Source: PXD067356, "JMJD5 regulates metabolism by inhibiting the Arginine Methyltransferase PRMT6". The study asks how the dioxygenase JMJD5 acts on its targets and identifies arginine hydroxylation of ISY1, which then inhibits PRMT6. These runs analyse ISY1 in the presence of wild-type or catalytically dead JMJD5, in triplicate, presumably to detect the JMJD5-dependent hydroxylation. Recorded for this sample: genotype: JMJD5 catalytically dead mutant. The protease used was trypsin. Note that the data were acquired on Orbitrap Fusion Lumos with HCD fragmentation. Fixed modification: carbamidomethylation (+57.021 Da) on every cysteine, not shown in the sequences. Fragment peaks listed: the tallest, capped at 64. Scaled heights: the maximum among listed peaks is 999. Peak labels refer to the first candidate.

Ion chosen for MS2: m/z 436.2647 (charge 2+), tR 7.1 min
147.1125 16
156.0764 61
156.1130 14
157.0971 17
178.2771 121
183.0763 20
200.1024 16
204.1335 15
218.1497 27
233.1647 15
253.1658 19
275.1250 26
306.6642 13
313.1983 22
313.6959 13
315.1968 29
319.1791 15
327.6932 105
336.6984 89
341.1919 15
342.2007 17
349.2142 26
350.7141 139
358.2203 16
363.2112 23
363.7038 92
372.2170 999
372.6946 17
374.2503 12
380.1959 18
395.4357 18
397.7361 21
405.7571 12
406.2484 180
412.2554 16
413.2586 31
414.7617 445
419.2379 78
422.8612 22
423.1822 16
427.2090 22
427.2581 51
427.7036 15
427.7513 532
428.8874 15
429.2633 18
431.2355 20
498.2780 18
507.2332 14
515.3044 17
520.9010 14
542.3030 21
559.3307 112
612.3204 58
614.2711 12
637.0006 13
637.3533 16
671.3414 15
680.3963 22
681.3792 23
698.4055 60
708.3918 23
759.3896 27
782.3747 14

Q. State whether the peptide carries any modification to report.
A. Reportable modification: yes; carbamylation on the N-terminus.

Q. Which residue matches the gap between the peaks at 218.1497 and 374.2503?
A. A difference of 156.1006 is observed; it matches arginine (R), residue mass 156.1011.

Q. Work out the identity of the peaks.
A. 147.1125 -> y1 +K, 218.1497 -> y2 +A, 374.2503 -> y3 +R, 559.3307 -> y5 +GQ, 358.2203 -> y6²⁺ +R, 157.0971 -> b1 +(+43.01)-L, 313.1983 -> b2 +R, 498.2780 -> b4 +GQ, 327.6932 -> b5²⁺ +R, 363.2112 -> b6²⁺ +A, 542.3030 -> y5-NH3, 698.4055 -> y6-NH3, 637.3533 -> b5-NH3, 319.1791 -> b5-NH3²⁺, 708.3918 -> b6-NH3, 427.2581 -> p-H2O²⁺, 427.7513 -> p-NH3²⁺

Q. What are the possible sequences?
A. (+43.01)-LRGQRAK (prob. 85%)

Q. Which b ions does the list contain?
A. b1, b2, b4, b5 and b6.